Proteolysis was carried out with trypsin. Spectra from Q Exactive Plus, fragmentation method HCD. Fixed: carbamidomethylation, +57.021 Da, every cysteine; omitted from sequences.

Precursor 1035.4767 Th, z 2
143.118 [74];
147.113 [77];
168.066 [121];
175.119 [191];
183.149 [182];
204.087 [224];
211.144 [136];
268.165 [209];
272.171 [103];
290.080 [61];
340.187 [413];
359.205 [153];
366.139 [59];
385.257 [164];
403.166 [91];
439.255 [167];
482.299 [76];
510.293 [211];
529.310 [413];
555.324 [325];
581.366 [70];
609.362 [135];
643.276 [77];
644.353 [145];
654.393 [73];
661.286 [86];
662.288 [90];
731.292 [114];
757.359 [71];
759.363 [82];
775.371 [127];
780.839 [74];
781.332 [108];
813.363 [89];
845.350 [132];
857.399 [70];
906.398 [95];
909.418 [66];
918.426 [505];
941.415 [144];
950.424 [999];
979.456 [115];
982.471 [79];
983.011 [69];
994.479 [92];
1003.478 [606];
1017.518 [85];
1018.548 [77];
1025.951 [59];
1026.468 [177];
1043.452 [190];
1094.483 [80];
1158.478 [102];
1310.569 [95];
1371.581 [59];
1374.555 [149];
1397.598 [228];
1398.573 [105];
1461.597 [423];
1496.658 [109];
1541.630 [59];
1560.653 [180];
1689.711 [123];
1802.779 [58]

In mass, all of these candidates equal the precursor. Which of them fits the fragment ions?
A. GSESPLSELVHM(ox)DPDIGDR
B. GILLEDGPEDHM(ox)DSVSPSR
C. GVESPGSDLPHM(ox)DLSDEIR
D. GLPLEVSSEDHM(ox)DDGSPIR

Answer D: GLPLEVSSEDHM(ox)DDGSPIR.

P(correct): 0.99
Annotation: [(175.119, "y(1)"), (385.257, "y(3)"), (529.310, "y(5)"), (759.363, "y(7)"), (906.398, "y(8)"), (1043.452, "y(9)"), (1158.478, "y(10)"), (1374.555, "y(12)"), (1461.597, "y(13)"), (731.292, "y(13)++"), (1560.653, "y(14)"), (780.839, "y(14)++"), (1689.711, "y(15)"), (845.350, "y(15)++"), (1802.779, "y(16)"), (950.424, "y(17)++"), (268.165, "b(3)"), (510.293, "b(5)"), (609.362, "b(6)"), (1541.630, "b(14)"), (979.456, "y(9)-CH4SO"), (1094.483, "y(10)-CH4SO"), (1397.598, "y(13)-CH4SO"), (1496.658, "y(14)-CH4SO"), (918.426, "y(17)-CH4SO++"), (941.415, "y(17)-H2O++"), (143.118, "a(2)"), (482.299, "a(5)"), (581.366, "a(6)"), (1003.478, "prec-CH4SO++"), (1026.468, "prec-H2O++"), (183.149, "internal LP-CO"), (211.144, "internal LP"), (340.187, "internal PLE"), (439.255, "internal PLEV")]